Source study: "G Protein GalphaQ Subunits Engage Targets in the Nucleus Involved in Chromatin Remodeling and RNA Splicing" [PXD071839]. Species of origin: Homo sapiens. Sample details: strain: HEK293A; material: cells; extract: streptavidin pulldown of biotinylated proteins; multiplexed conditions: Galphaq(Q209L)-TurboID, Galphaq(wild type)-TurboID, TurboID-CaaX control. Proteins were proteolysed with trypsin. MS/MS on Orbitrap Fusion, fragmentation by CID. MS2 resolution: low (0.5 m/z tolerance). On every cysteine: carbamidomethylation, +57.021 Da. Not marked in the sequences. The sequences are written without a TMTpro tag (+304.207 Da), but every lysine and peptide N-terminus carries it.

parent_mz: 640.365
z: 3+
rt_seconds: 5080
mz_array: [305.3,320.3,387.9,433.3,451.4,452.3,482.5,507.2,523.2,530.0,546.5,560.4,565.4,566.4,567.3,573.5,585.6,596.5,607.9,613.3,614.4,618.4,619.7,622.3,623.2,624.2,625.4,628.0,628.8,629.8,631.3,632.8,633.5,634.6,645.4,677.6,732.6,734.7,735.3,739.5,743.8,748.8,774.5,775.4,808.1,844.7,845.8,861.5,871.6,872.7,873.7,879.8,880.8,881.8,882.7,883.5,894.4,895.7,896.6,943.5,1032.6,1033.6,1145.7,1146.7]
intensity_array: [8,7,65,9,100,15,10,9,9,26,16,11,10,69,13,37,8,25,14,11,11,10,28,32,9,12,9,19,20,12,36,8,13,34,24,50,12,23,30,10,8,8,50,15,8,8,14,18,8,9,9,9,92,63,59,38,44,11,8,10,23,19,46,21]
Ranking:
  QLVSEGNIHADK (near certain, 99%)
Modified residues: only the fixed ones
Matched intensity: 46%
Backbone bonds with an ion: 9 of 11
Protein match: Spectrin beta chain, non-erythrocytic 2 (SPTBN2, O15020)
Location: 1237-1248
Neutral mass: 1918.073 Da
Fragment ions: y4^2+ at 387.9, b1 at 433.3, y1 at 451.4, y1 13C at 452.3, y7^2+ at 530.0, b2 at 546.5, y2 at 566.4, y2 13C at 567.3, b8^2+ at 573.5, y8-H2O^2+ at 585.6, b9-H2O^2+ at 632.8, precursor-H2O^3+ at 634.6, b3 at 645.4, b10^2+ at 677.6, b4 at 732.6, y4 at 774.5, y4 13C at 775.4, b5 at 861.5, b7 at 1032.6, b7 13C at 1033.6, b8 at 1145.7, b8 13C at 1146.7